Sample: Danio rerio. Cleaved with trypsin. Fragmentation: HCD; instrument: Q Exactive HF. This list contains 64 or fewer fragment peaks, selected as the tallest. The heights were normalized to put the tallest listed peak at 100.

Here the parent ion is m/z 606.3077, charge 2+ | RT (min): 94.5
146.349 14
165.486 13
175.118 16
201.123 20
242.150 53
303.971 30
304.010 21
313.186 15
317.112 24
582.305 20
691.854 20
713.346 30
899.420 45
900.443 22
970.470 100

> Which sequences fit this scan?
LQAWMYLMR
Posterior probability: 99%

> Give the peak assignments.
970.470: y7; 242.150: b2; 899.420: y6; 713.346: y5; 582.305: y4; 175.118: y1; 313.186: b3

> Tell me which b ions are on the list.
b2 and b3.

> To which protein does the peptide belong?
NADH dehydrogenase [ubiquinone] 1 alpha subcomplex subunit 10, mitochondrial (ndufa10, Q6PBM0), residues 131 to 139.